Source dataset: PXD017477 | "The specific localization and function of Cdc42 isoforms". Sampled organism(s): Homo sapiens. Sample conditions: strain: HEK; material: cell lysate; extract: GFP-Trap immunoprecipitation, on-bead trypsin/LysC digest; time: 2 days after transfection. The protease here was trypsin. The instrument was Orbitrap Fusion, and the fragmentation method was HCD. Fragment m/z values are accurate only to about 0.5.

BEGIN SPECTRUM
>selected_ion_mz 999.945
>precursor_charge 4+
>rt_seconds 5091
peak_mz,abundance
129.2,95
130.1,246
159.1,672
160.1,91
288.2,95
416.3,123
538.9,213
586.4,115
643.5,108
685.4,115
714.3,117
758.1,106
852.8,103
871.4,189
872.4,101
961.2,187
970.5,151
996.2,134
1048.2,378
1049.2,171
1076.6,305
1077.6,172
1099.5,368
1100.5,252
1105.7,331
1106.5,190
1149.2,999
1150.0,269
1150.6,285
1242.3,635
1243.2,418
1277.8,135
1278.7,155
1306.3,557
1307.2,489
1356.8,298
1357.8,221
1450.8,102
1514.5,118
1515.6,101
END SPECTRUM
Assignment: MRNPWGEVEWTGAWSDSSSEWNNVDPYERDQLR - firm
Formula: C174H246N50O58S; Matched intensity: 66%; Bond coverage: 13 of 32; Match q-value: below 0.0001; From protein: Calpain-1 catalytic subunit (CAPN1, P07384); Species: Homo sapiens; Measured neutral mass: 3995.751 Da; Stretches of unproven order: M1-W5, G6-E7, S17-D25, P26-D30, Q31-R33
Peak annotations: y3 +QLR = 416.3, y8 = 1076.6, y8²⁺ = 538.9, y17²⁺ = 1048.2, y18²⁺ +D = 1105.7, y19²⁺ +S = 1149.2, y20²⁺ +W = 1242.3, y21²⁺ +A = 1277.8, y22²⁺ +G = 1306.3, y23²⁺ +T = 1356.8, y25²⁺ +EW = 1514.5, b5 = 685.4, b7 +GE = 871.4, b8 +V = 970.5, b9 +E = 1099.5, b10²⁺ +W = 643.5, b13²⁺ +TGA = 758.1, a6 = 714.3, y2 or b2 = 288.2, imm. W = 159.1, b7 M+1 = 872.4, y8 M+1 = 1077.6, b9 M+1 = 1100.5